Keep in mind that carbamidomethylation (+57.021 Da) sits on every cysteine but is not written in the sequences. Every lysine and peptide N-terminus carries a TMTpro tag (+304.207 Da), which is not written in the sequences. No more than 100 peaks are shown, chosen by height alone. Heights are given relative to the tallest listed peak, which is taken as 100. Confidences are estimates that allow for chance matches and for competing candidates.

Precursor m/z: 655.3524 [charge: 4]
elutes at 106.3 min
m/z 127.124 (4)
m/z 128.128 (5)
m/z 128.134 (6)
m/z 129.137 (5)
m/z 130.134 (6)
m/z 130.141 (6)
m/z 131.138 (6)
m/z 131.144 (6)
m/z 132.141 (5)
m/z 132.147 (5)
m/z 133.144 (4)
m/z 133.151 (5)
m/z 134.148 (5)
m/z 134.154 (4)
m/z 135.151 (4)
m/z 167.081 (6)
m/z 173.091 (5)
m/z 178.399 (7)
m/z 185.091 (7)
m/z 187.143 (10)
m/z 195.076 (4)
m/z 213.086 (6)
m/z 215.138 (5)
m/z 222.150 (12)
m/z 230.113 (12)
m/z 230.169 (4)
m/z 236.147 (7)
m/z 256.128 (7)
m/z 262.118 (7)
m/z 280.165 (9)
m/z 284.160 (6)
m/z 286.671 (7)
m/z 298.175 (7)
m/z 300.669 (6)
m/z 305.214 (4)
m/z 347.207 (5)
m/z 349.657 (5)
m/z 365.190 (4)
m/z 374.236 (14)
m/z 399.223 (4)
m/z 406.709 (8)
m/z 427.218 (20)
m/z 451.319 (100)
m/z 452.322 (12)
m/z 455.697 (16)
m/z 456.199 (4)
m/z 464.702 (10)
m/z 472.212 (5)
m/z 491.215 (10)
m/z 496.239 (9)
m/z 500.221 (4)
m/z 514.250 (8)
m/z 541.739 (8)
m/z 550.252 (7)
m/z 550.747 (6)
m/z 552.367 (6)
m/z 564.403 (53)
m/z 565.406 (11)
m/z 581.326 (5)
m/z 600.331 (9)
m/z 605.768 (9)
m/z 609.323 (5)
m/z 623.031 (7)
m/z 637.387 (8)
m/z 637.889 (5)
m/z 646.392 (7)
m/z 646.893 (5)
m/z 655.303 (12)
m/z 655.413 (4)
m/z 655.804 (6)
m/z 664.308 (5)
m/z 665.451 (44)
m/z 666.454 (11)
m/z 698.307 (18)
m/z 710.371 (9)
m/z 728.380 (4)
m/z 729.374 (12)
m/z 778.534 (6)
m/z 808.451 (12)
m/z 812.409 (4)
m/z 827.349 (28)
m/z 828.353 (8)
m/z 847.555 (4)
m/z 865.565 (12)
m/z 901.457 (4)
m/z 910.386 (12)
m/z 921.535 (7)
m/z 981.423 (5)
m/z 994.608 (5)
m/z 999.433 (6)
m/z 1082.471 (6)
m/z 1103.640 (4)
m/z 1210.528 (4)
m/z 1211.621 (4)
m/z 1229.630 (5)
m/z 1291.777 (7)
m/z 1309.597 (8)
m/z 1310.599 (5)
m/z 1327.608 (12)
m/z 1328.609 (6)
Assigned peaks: y1 +K = 451.319; y2 +L = 564.403; y3 +T = 665.451; y4 +L = 778.534; y5 +S = 865.565; y6 +E = 994.608; y9 +PSL = 1291.777; y9²⁺ = 646.392; b1 +S[Phospho] = 472.212; b3 +PE = 698.307; b4 +E = 827.349; b6 +TA = 999.433; b9 +TQV = 1327.608; y5-H2O = 847.555; y9-H2O²⁺ = 637.387; b3-H3PO4 = 600.331; b4-H3PO4 = 729.374; b5-H2O = 910.386; b6-H3PO4 = 901.457; b6-H2O = 981.423; b7-H2O = 1082.471; b8-H2O = 1210.528; b9-H3PO4 = 1229.630; b9-H2O = 1309.597; internal PS-H2O = 167.081; internal TA = 173.091; internal PS = 185.091; internal LT-CO = 187.143; internal LT = 215.138; internal TQ = 230.113; internal PSL-H2O = 280.165; internal VPS = 284.160; internal PSL = 298.175; internal PSLE = 427.218; internal PSLES = 514.250; cleaved tag = 305.214; reporter ion = 127.124; reporter ion = 128.128; reporter ion = 128.134; reporter ion = 129.137; reporter ion = 130.134; reporter ion = 130.141; reporter ion = 131.138; reporter ion = 131.144; reporter ion = 132.141; reporter ion = 132.147; reporter ion = 133.144; reporter ion = 133.151; reporter ion = 134.148; reporter ion = 134.154; reporter ion = 135.151; y1 M+1 = 452.322; y2 M+1 = 565.406; y9-H2O²⁺ M+1 = 637.889; y9²⁺ M+1 = 646.893; y3 M+1 = 666.454; b4 M+1 = 828.353; b9-H2O M+1 = 1310.599; b9 M+1 = 1328.609
ID: S[Phospho]PEETATQVPSLESLTLK
Match confidence: 99%
Calculated monoisotopic mass: 2617.3749 Da | Error: +2.1 ppm | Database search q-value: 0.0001 | Observed mass: 2617.380 Da | Order not shown by the fragments: P2-E3, T5-A6, T7-V9, P10-L12

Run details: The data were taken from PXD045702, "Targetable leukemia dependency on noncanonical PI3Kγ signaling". Source species: Homo sapiens. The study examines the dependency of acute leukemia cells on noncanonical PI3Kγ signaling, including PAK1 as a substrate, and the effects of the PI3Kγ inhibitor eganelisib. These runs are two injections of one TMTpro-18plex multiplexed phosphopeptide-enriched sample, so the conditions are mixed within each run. The sample: extract: phosphopeptide enrichment (Fe-NTA). Proteolysis was carried out with trypsin. Instrument: Orbitrap Fusion Lumos, HCD.